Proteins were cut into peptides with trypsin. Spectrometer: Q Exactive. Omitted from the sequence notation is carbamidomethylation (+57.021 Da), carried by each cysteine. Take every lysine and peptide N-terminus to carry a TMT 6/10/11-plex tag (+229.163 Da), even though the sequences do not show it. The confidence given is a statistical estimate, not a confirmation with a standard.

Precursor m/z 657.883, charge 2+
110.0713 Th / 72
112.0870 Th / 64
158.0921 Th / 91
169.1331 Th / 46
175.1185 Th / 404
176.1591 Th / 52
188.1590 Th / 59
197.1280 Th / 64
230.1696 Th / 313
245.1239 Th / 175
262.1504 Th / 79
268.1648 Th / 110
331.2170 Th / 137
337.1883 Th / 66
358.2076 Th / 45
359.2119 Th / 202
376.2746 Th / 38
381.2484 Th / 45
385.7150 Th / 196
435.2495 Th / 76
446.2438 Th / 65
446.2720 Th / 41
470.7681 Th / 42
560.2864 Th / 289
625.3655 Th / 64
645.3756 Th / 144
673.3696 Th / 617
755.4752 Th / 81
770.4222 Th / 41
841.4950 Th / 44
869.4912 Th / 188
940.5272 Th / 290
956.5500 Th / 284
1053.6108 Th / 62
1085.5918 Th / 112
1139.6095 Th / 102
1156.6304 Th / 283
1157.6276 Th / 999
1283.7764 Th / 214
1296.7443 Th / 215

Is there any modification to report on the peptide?
None.

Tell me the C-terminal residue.
Residue: arginine (R).

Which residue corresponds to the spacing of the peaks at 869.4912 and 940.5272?
gap=71.0360; residue=alanine (A); residue mass=71.0371

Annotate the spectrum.
175.1185 is y1 | 262.1504 is y2 | 446.2720 is y4 | 755.4752 is y7 | 956.5500 is y9 | 359.2119 is b1 | 446.2438 is b2 | 560.2864 is b3 | 673.3696 is b4 | 770.4222 is b5 | 869.4912 is b6 | 940.5272 is b7 | 1053.6108 is b8 | 158.0921 is y1-NH3 | 245.1239 is y2-NH3 | 358.2076 is y3-NH3 | 625.3655 is y6-NH3 | 331.2170 is a1 | 645.3756 is a4 | 841.4950 is a6 | 169.1331 is internal PV-CO | 197.1280 is internal PV | 268.1648 is internal PVA | 381.2484 is internal LPVA | 112.0870 is Imm-R-NH3 | 230.1696 is tag ion

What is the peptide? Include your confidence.
ESNLPVAISR
Conf.: near certain, 99%

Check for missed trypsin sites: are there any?
No missed cleavages.